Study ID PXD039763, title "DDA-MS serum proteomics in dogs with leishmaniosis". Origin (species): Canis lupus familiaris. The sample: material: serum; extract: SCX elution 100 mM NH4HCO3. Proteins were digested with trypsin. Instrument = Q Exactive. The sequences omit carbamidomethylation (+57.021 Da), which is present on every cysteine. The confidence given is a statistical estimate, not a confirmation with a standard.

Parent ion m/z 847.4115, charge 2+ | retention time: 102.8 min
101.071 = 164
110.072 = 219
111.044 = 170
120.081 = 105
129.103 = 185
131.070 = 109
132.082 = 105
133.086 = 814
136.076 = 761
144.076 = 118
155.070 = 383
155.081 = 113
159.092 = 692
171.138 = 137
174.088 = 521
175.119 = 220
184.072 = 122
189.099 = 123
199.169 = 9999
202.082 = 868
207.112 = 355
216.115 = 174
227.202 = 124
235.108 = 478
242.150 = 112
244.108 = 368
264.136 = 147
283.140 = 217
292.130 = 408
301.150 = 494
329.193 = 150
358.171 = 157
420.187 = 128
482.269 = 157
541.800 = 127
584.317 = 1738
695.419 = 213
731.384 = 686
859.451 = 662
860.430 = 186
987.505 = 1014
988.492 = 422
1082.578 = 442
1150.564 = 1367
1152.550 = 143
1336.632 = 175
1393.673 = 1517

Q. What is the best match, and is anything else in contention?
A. SNVGWYQQFPGTGPR, probability 99%

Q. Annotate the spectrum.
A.
m/z 101.071: immonium Q
m/z 120.081: immonium F
m/z 136.076: immonium Y
m/z 155.081: internal PG
m/z 159.092: immonium W
m/z 174.088: a2+
m/z 175.119: y1+
m/z 184.072: b2-H2O+
m/z 202.082: b2+
m/z 216.115: internal GW-CO
m/z 244.108: internal GW
m/z 264.136: internal YQ-CO
m/z 283.140: b3-H2O+
m/z 292.130: internal YQ
m/z 301.150: b3+
m/z 329.193: y3+
m/z 358.171: b4+
m/z 420.187: internal YQQ
m/z 584.317: y6+
m/z 731.384: y7+
m/z 859.451: y8+
m/z 987.505: y9+
m/z 1150.564: y10+
m/z 1336.632: y11+
m/z 1393.673: y12+

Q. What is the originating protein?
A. Ig-like domain-containing protein (A0A8C0NVK3), residues 33 to 47.